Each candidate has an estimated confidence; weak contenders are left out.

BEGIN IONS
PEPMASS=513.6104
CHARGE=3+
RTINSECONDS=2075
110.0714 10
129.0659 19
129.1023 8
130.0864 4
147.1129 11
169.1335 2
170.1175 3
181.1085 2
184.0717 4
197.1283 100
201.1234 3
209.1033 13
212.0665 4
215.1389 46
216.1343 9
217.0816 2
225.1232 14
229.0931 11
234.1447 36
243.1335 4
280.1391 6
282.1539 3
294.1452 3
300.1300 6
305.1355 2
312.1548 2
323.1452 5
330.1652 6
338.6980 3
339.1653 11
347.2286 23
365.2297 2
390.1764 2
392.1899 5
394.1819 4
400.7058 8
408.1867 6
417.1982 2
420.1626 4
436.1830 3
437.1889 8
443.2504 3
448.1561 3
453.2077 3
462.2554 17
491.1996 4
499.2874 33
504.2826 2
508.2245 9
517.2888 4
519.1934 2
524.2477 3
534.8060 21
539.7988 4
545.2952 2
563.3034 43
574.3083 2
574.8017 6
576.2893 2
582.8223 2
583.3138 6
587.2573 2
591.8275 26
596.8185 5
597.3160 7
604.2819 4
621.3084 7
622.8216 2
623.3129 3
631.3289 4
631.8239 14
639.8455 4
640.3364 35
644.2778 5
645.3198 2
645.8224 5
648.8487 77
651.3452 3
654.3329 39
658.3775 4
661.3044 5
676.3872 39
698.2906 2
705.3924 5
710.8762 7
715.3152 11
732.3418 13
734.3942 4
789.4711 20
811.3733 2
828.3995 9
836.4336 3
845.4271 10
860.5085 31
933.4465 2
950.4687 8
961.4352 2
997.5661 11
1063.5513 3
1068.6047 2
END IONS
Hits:
1) EINNAHAILTDISK (prob. 0.99)
Mods: none; Elemental formula: C66H111N19O23; Theoretical neutral mass: 1537.8100 Da; Precursor neutral mass: 1537.809 Da
Peaks accounted for: 110.0714 is imm H | 129.1023 is y1-H2O | 130.0864 is y1-NH3 | 147.1129 is y1 | 181.1085 is internal AH-CO | 201.1234 is internal IS | 209.1033 is internal AH | 215.1389 is a2 | 216.1343 is y2-H2O | 217.0816 is internal TD | 225.1232 is b2-H2O | 229.0931 is internal NN | 234.1447 is y2 | 243.1335 is b2 | 280.1391 is internal AHA | 282.1539 is y5 2+ | 300.1300 is internal NNA | 312.1548 is internal LTD-H2O | 323.1452 is internal NAH | 330.1652 is internal LTD | 338.6980 is y6 2+ | 339.1653 is b3-H2O | 347.2286 is y3 | 394.1819 is internal NAHA | 417.1982 is internal TDIS | 437.1889 is internal NNAH | 443.2504 is internal ILTD | 453.2077 is b4-H2O | 462.2554 is y4 | 499.2874 is y9 2+ | 524.2477 is b5-H2O | 534.8060 is y10 2+ | 545.2952 is y5-H2O | 563.3034 is y5 | 582.8223 is y11-H2O 2+ | 583.3138 is y11-NH3 2+ | 591.8275 is y11 2+ | 639.8455 is y12-H2O 2+ | 640.3364 is y12-NH3 2+ | 648.8487 is y12 2+ | 658.3775 is y6-H2O | 661.3044 is b6-H2O | 676.3872 is y6 | 705.3924 is y13 2+ | 732.3418 is b7-H2O | 789.4711 is y7 | 845.4271 is b8-H2O | 860.5085 is y8 | 997.5661 is y9 | 1068.6047 is y10

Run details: Sample details: run type: standard. Peptides were fragmented with HCD. Sample: chemically synthesised peptides.